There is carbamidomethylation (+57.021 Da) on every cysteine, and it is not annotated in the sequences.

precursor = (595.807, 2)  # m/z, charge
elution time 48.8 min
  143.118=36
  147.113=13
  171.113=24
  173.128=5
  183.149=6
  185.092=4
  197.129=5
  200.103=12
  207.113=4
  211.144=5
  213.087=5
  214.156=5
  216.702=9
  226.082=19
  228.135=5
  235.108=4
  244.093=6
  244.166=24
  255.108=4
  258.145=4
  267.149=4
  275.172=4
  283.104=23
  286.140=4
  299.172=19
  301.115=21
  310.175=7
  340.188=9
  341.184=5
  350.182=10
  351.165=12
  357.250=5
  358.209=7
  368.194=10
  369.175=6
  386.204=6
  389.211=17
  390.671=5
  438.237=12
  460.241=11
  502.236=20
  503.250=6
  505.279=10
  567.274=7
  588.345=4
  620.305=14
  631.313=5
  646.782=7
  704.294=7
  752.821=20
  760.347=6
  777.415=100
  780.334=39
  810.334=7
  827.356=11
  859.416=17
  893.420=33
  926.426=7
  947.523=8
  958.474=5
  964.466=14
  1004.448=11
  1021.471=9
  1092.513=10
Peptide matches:
- ENGLPLEYQK, almost certain, 99%
Modified residues: none; Monoisotopic mass: 1189.5979 Da; Explained intensity: 33%; Backbone bonds with an ion: 7 of 9; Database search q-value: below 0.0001; Protein match: Gamma-glutamylcyclotransferase (GGCT, Q32LE4); Protein's organism: Bos taurus
Ions assigned: 147.113 is y1, 226.082 is b2-H2O, 244.093 is b2, 258.145 is y2-NH3, 275.172 is y2, 283.104 is b3-H2O, 301.115 is b3, 340.188 is internal PLE, 389.211 is y6²⁺, 438.237 is y3, 503.250 is internal PLEY, 567.274 is y4, 631.313 is internal PLEYQ, 777.415 is y6, 947.523 is y8
Probably mixed in: VAQLCDFNPK [z=2] - 171.113 is b2, 244.166 is y2, 299.172 is b3, 358.209 is y3, 505.279 is y4, 620.305 is y5, 780.334 is y6, 893.420 is y7, 1092.513 is y9

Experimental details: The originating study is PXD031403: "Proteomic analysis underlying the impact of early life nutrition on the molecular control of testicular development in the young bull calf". Source organism: Bos taurus. Experimental condition: material: testes parenchyma. For digestion, trypsin was used. Mass spectrometer: Q Exactive. Fragmentation method: HCD.